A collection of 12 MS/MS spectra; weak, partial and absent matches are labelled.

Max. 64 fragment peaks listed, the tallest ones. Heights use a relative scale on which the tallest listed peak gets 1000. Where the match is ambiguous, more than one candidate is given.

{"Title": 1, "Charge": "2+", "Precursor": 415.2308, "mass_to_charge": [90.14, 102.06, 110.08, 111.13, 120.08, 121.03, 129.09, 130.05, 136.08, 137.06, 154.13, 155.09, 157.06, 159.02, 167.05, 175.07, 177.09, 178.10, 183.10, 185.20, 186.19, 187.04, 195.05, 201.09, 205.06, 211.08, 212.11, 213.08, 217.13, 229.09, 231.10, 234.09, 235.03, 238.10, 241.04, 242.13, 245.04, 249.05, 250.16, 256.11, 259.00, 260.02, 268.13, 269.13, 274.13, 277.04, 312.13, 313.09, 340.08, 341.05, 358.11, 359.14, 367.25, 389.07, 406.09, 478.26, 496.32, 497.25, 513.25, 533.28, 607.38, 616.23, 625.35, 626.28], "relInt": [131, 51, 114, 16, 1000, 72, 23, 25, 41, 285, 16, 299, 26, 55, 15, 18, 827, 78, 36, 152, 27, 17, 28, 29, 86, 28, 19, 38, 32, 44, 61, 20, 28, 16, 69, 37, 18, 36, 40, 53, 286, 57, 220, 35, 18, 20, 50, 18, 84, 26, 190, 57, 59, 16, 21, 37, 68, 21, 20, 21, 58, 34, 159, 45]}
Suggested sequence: GFEEVIK(+8)
Certainty: very high
Observed mass: 828.447 Da
Order taken from the database: G1-F2
Peaks accounted for: imm. F (120.08); y(1)-H2O (137.06); y(1) (155.09); a(2) (177.09); b(2) (205.06); y(2)-H2O (250.16); y(2) (268.13); y(3) (367.25); y(4)-H2O (478.26); y(4) (496.32); y(4) isotope (497.25); y(5)-H2O (607.38); y(5) (625.35); y(5) isotope (626.28)

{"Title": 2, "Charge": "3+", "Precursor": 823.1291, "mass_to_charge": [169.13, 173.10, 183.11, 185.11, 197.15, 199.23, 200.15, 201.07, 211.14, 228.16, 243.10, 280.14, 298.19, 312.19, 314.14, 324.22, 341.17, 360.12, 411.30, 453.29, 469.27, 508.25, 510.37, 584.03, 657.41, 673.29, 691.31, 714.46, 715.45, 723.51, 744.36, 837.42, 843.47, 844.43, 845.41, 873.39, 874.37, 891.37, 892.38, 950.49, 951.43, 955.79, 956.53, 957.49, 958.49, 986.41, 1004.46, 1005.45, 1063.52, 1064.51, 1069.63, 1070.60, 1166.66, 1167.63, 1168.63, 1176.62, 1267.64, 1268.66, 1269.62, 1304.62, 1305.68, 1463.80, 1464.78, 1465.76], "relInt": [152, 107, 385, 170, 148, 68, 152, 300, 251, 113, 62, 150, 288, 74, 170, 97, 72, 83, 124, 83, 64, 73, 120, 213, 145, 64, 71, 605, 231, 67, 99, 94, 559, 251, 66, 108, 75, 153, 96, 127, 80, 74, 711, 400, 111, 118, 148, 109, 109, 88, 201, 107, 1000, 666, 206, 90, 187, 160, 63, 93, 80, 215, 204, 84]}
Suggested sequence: AELATEEFLPVTPILEGFVILR(+10)
Certainty: very high
Observed mass: 2466.365 Da
Order taken from the database: A1-E2, A4-E7, P10-V11
Peaks accounted for: a(2) (173.10); b(2)-H2O (183.11); y(1) (185.11); b(2) (201.07); y(2)-H2O (280.14); y(2) (298.19); b(3) (314.14); y(3) (411.30); y(4) (510.37); y(10)²⁺ (584.03); y(5) (657.41); y(6) (714.46); y(6) isotope (715.45); y(13)-H2O²⁺ (723.51); b(7) (744.36); y(7) (843.47); y(7) isotope (844.43); b(8)-H2O (873.39); b(8)-H2O isotope (874.37); b(8) (891.37); b(8) isotope (892.38); y(8) (956.53); y(8) isotope (957.49); b(9)-H2O (986.41); b(9) (1004.46); b(9) isotope (1005.45); y(9) (1069.63); y(9) isotope (1070.60); y(10) (1166.66); y(10) isotope (1167.63); y(11) (1267.64); y(11) isotope (1268.66); y(13) (1463.80); y(13) isotope (1464.78)

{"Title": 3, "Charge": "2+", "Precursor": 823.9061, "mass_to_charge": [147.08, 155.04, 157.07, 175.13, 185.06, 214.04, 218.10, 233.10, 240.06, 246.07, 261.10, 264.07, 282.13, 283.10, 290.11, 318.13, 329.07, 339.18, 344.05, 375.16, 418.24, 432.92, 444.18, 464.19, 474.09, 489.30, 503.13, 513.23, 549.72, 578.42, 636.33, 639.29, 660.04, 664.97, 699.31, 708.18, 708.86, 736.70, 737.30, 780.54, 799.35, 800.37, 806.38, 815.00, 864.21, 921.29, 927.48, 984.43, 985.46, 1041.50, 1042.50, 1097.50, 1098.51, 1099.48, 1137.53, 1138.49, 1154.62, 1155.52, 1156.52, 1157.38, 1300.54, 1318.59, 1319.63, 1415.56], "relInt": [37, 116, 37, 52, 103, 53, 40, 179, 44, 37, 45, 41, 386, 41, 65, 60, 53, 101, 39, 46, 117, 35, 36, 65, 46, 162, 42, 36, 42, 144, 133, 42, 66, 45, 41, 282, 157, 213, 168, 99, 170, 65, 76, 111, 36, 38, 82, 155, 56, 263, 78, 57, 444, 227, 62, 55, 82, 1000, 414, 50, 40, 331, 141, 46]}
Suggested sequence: SSGPYGGGGQYFAK(+8)PR(+10)
Certainty: very high
Observed mass: 1645.798 Da
Order taken from the database: none
Peaks accounted for: a(2) (147.08); b(2)-H2O (157.07); b(2) (175.13); y(1) (185.06); b(3)-H2O (214.04); y(2)-H2O (264.07); y(2) (282.13); b(4) (329.07); y(3) (418.24); a(5) (464.19); b(5)-H2O (474.09); y(4) (489.30); y(10)²⁺ (549.72); y(11)²⁺ (578.42); y(5) (636.33); y(13)²⁺ (708.18); y(14)²⁺ (736.70); y(15)²⁺ (780.54); y(6) (799.35); y(6) isotope (800.37); p-H2O²⁺ (815.00); y(7) (927.48); y(8) (984.43); y(8) isotope (985.46); y(9) (1041.50); y(9) isotope (1042.50); y(10) (1098.51); y(10) isotope (1099.48); y(11)-H2O (1137.53); y(11) (1155.52); y(11) isotope (1156.52); y(12) (1318.59); y(12) isotope (1319.63); y(13) (1415.56)

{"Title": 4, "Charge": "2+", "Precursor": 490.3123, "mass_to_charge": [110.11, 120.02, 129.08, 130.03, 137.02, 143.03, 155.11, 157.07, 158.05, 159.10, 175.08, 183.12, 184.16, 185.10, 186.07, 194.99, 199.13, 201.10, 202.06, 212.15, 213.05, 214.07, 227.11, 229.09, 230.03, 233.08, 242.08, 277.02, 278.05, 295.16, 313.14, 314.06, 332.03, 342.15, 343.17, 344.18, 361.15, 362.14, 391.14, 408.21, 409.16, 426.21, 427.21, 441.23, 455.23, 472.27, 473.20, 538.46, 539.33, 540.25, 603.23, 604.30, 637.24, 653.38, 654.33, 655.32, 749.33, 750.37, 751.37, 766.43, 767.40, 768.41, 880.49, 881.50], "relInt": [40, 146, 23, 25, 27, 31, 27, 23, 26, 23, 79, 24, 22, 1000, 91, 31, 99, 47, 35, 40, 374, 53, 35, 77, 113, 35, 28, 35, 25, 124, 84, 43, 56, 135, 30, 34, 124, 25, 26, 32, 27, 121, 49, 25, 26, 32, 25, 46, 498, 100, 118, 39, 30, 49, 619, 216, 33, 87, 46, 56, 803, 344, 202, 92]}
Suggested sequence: VLIDLIQR(+10)
Certainty: very high
Observed mass: 978.610 Da
Order taken from the database: Q7-R8
Peaks accounted for: y(1) or a(2) (185.10); b(2) (213.05); y(2)-H2O (295.16); y(2) (313.14); y(3)-H2O (408.21); y(3) (426.21); b(4) (441.23); y(4) (539.33); y(4) isotope (540.25); y(5) (654.33); y(5) isotope (655.32); y(6)-H2O (749.33); y(6)-NH3 (750.37); y(6)-NH3 isotope (751.37); y(6) (767.40); y(6) isotope (768.41); y(7) (880.49); y(7) isotope (881.50)

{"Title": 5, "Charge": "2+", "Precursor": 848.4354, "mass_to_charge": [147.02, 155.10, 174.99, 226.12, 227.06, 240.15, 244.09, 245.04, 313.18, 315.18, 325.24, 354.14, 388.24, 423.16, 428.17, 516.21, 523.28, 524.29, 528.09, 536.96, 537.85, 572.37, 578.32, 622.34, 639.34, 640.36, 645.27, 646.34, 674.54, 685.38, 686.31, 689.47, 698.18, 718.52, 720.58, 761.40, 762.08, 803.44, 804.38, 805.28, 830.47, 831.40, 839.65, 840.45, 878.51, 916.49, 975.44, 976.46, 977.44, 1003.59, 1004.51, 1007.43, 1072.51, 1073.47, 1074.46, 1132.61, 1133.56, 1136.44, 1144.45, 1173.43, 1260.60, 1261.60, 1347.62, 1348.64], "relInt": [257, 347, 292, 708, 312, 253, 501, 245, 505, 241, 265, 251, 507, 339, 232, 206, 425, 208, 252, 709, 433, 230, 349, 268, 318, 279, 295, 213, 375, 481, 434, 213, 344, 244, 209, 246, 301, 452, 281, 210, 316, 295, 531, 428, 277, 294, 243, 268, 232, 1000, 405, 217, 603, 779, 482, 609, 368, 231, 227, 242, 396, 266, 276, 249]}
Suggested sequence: SSSSSQESLNR(+10)PLSAK(+8)
Certainty: very high
Observed mass: 1694.856 Da
Order taken from the database: P12-L13
Peaks accounted for: a(2) (147.02); y(1) (155.10); b(2) (174.99); y(2) (226.12); b(3)-H2O (244.09); y(3) (313.18); y(5) (523.28); y(12)²⁺ (674.54); y(6) (689.47); y(14)²⁺ (761.40); y(7) (803.44); y(7) isotope (804.38); p-H2O²⁺ (839.65); y(8) (916.49); y(9) (1003.59); y(9) isotope (1004.51); b(10) (1007.43); y(10) (1132.61); y(10) isotope (1133.56); b(11) (1173.43); y(11) (1260.60); y(11) isotope (1261.60); y(12) (1347.62); y(12) isotope (1348.64)

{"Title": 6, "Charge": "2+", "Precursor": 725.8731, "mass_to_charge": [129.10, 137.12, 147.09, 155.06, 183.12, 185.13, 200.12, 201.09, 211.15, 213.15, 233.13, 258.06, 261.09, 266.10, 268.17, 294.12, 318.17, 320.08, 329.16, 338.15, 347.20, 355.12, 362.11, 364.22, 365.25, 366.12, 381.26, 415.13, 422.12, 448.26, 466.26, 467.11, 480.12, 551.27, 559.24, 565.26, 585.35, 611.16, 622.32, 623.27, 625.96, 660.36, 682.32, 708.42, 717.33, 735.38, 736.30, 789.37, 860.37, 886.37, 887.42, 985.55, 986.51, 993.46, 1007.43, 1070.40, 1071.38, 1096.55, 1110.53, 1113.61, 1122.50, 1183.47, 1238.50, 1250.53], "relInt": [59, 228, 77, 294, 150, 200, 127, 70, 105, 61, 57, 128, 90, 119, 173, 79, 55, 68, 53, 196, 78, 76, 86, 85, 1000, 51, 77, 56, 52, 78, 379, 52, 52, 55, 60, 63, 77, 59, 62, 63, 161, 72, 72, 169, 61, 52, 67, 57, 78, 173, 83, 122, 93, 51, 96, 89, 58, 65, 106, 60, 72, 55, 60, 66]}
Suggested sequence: AEHQVGEDGFLLK(+8)
Certainty: very high
Observed mass: 1449.732 Da
Order taken from the database: A1-E2, E7-D8, G9-F10
Peaks accounted for: y(1)-H2O (137.12); y(1) (155.06); b(2)-H2O (183.12); b(2) (201.09); y(2) (268.17); b(3)-H2O (320.08); b(3) (338.15); y(3)-NH3 (364.22); y(3) (381.26); b(4)-H2O (448.26); b(4) (466.26); b(4) isotope (467.11); b(5) (565.26); y(5) (585.35); b(6) (622.32); y(11)²⁺ (625.96); y(6)-H2O (682.32); y(8) (886.37); y(8) isotope (887.42); y(9) (985.55); y(9) isotope (986.51); b(10) (1070.40); b(10) isotope (1071.38); y(10)-NH3 (1096.55); y(10) (1113.61); b(11) (1183.47); y(11) (1250.53)

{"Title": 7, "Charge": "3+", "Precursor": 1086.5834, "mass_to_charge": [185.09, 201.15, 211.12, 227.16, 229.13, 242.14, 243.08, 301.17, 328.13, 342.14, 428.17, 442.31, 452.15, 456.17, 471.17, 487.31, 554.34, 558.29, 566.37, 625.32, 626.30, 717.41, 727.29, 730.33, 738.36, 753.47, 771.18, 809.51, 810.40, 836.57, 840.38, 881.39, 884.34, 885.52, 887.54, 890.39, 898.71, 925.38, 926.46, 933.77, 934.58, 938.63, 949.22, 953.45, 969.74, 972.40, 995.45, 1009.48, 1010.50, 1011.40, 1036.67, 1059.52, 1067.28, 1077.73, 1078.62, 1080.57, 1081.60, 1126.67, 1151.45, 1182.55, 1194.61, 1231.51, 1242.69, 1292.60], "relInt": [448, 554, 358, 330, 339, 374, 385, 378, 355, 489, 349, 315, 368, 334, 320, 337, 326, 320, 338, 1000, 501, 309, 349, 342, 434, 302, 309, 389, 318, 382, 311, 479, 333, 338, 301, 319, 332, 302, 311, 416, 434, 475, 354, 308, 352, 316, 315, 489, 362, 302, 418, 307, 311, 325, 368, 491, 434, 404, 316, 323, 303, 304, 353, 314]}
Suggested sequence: unidentified
Observed mass: 3256.728 Da

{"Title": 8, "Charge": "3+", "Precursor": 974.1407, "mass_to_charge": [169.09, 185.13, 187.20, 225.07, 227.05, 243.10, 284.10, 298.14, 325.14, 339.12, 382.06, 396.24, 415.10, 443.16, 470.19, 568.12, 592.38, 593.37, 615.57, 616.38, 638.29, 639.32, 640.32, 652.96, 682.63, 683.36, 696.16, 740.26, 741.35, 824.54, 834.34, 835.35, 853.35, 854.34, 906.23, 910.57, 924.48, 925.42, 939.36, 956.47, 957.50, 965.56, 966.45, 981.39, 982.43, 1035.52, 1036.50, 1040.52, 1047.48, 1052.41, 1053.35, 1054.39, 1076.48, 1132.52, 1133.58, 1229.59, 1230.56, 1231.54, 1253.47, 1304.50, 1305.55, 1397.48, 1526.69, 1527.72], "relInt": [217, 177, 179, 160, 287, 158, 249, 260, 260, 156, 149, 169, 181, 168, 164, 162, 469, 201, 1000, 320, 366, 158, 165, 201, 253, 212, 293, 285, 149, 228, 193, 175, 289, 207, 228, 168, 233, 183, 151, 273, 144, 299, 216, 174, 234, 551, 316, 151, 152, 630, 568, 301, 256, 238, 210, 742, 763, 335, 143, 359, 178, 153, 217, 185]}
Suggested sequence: SHVEDGDIAGAPASSPEAPPAEQDPVQLK(+8)
Certainty: very high
Observed mass: 2919.400 Da
Order taken from the database: S1-H2, V3-E4, G6-D7, P12-S15, P16-A18, A21-D24, P25-V26, Q27-K29
Peaks accounted for: b(2) (225.07); b(4)²⁺ (227.05); y(3) (396.24); b(5) (568.12); y(5) (592.38); y(5) isotope (593.37); y(11)²⁺ (615.57); b(7) (740.26); b(7) isotope (741.35); b(8) (853.35); b(9) (924.48); b(10) (981.39); y(9) (1035.52); y(9) isotope (1036.50); b(11) (1052.41); y(10) (1132.52); y(10) isotope (1133.58); y(11) (1229.59); y(14) (1526.69); y(14) isotope (1527.72)

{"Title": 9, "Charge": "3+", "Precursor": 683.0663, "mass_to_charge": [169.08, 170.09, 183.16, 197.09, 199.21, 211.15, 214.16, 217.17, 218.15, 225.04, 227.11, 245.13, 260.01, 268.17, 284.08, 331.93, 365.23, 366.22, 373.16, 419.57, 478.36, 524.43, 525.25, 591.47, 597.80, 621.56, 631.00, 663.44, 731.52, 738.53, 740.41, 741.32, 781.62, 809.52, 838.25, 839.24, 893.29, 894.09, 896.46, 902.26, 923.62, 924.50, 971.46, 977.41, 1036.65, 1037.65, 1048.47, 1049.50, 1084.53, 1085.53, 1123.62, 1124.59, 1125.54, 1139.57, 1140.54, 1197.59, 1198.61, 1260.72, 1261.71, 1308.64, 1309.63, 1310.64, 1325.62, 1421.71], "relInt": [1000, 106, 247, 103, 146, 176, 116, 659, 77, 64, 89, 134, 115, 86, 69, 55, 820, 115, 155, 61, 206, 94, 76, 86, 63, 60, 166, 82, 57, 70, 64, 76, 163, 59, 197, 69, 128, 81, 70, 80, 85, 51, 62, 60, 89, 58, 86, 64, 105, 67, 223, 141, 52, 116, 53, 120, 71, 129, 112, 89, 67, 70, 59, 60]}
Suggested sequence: LMQITSLHSLNAFLLPIK(+8)
Certainty: very high
Observed mass: 2046.177 Da
Order taken from the database: L1-M2, T5-L7, I17-K18
Peaks accounted for: y(3)²⁺ (183.16); a(2) (217.17); b(2)-H2O (227.11); b(2) (245.13); y(2) (268.17); y(3) (365.23); y(3) isotope (366.22); b(3) (373.16); y(4) (478.36); y(5) (591.47); y(11)²⁺ (631.00); y(6) (738.53); y(14)²⁺ (781.62); y(7) (809.52); y(15)²⁺ (838.25); a(8) (896.46); y(16)²⁺ (902.26); y(8) (923.62); b(8) (924.50); y(9) (1036.65); y(9) isotope (1037.65); y(10) (1123.62); y(11) (1260.72); y(11) isotope (1261.71)

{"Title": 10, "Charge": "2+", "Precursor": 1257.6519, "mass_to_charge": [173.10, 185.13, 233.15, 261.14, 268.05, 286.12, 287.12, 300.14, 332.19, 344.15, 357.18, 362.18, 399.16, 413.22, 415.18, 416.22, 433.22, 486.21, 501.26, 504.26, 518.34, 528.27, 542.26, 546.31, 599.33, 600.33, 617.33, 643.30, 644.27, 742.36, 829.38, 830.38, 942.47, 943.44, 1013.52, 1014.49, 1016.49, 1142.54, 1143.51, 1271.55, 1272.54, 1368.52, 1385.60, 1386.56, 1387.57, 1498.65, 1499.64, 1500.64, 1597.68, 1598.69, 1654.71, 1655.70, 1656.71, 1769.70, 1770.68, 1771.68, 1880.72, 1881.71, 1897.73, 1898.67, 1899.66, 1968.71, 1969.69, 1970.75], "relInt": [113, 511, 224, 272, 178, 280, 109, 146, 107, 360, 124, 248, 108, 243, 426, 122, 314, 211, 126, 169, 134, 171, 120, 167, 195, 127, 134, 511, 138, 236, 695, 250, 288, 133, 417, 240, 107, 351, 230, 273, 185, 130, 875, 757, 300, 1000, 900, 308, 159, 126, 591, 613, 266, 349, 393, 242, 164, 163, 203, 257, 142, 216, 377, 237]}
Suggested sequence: FLTALAQDGVINEEALSVTELDR(+10)
Certainty: very high
Observed mass: 2513.289 Da
Order taken from the database: F1-L2
Peaks accounted for: y(1) (185.13); a(2) (233.15); b(2) (261.14); y(2) (300.14); b(3)-H2O (344.15); b(3) (362.18); y(3) (413.22); b(4)-H2O (415.18); b(4)-H2O isotope (416.22); b(4) (433.22); a(5) (518.34); b(5)-H2O (528.27); y(4) (542.26); b(5) (546.31); b(6)-H2O (599.33); b(6) (617.33); y(5) (643.30); y(5) isotope (644.27); y(6) (742.36); y(7) (829.38); y(7) isotope (830.38); y(8) (942.47); y(8) isotope (943.44); y(9) (1013.52); y(9) isotope (1014.49); b(10) (1016.49); y(10) (1142.54); y(10) isotope (1143.51); y(11) (1271.55); y(11) isotope (1272.54); y(12)-NH3 (1368.52); y(12) (1385.60); y(12) isotope (1386.56); y(13) (1498.65); y(13) isotope (1499.64); y(14) (1597.68); y(14) isotope (1598.69); y(15) (1654.71); y(15) isotope (1655.70); y(16) (1769.70); y(16) isotope (1770.68)

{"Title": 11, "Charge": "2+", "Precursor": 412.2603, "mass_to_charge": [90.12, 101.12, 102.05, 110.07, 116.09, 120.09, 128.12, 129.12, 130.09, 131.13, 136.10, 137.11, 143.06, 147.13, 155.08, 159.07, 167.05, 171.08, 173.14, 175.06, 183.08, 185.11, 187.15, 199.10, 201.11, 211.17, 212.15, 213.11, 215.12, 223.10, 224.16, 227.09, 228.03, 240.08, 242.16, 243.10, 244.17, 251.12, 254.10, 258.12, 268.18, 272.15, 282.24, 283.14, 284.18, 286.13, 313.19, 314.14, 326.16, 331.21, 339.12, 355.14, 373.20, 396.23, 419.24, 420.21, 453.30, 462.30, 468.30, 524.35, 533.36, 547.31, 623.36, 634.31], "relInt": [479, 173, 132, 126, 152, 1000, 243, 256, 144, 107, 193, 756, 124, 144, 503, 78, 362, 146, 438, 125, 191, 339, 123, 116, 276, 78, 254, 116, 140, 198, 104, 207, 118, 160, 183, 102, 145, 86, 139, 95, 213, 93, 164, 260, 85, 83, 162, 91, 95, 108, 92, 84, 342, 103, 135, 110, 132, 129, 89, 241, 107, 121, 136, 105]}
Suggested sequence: VTVAGLAGK(+8)
Certainty: very high
Observed mass: 822.506 Da
Order taken from the database: V1-T2
Peaks accounted for: y(1)-H2O (137.11); y(1) (155.08); a(2) (173.14); b(2)-H2O (183.08); b(2) (201.11); y(2) (212.15); a(3) (272.15); b(3)-H2O (282.24); y(3) (283.14); y(4) (396.23); y(5) (453.30); y(6) (524.35); y(7) (623.36)

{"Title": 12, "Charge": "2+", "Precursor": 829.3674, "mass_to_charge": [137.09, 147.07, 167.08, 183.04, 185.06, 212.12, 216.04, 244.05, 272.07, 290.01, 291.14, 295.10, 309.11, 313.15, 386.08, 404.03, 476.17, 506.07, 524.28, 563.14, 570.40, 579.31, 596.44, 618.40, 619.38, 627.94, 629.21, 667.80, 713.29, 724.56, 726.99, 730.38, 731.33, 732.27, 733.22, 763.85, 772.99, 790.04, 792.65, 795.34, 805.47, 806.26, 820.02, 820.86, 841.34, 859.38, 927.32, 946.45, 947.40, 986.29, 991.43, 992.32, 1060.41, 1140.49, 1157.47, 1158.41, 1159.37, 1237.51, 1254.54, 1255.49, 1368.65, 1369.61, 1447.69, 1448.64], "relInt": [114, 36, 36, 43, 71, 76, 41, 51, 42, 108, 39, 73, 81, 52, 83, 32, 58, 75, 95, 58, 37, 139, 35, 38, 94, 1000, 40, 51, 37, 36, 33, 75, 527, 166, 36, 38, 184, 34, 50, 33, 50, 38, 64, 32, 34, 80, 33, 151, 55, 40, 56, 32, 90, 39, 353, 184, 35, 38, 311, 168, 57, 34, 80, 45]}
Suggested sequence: EC(cam)NPPNSQPASYQR(+10)
Certainty: very high
Observed mass: 1656.720 Da
Order taken from the database: E1-C2, P9-A10
Peaks accounted for: y(1)-H2O (167.08); y(1) (185.06); b(2)-H2O (272.07); b(2) (290.01); y(2)-H2O (295.10); y(2) (313.15); b(3)-H2O (386.08); b(3) (404.03); y(3) (476.17); y(4) (563.14); y(10)²⁺ (579.31); y(11)²⁺ (627.94); y(6)-H2O (713.29); y(6) (731.33); y(6) isotope (732.27); y(7)-H2O (841.34); y(7) (859.38); b(8) (927.32); y(8) (946.45); y(8) isotope (947.40); y(9) (1060.41); y(10)-NH3 (1140.49); y(10) (1157.47); y(10) isotope (1158.41); y(11)-NH3 (1237.51); y(11) (1254.54); y(11) isotope (1255.49); y(12) (1368.65); y(12) isotope (1369.61)

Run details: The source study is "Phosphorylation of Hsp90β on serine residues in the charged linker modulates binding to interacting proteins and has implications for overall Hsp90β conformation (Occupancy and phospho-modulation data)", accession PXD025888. The sample material stems from Homo sapiens. Instrument of acquisition: Orbitrap Fusion. Fragments were measured at unit resolution, so match them within 0.5 m/z.